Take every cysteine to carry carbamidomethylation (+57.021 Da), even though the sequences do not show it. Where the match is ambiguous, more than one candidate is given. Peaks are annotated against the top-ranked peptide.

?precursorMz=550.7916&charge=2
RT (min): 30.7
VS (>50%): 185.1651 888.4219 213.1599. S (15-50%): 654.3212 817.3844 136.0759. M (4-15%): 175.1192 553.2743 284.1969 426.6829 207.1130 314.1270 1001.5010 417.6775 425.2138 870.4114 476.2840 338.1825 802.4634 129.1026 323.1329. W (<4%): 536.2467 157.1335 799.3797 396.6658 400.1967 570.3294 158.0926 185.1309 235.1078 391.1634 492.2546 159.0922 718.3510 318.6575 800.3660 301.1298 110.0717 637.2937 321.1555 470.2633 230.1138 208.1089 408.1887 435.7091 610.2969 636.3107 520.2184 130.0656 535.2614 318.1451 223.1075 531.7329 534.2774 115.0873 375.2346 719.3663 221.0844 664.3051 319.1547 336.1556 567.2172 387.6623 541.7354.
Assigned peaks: 136.0759 -> immonium Y; 158.0926 -> y1-NH3; 175.1192 -> y1; 185.1651 -> a2; 207.1130 -> internal AY-CO; 213.1599 -> b2; 230.1138 -> internal TQ; 235.1078 -> internal AY; 284.1969 -> b3; 318.1451 -> internal AYT-H2O; 318.6575 -> y5-H2O++; 319.1547 -> y5-NH3++; 321.1555 -> y2-NH3; 336.1556 -> internal AYT; 338.1825 -> y2; 408.1887 -> y3-NH3; 425.2138 -> y3; 435.7091 -> y7-H2O++; 492.2546 -> y8-H2O++; 535.2614 -> y4-H2O; 536.2467 -> y4-NH3; 553.2743 -> y4; 636.3107 -> y5-H2O; 637.2937 -> y5-NH3; 654.3212 -> y5; 799.3797 -> y6-H2O; 817.3844 -> y6; 870.4114 -> y7-H2O; 888.4219 -> y7; 1001.5010 -> y8
Leading candidate: VLAYTQSYR
Est. probability: 0.99
PTMs: none
Elemental formula: C50H77N13O15
Theoretical neutral mass: 1099.5662 Da
Mass error: +2.2 ppm
Intensity explained: 80%
Cleavages seen: 8 of 8
Observed mass: 1099.569 Da

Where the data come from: Organism of origin: Homo sapiens. The method of fragmentation was HCD.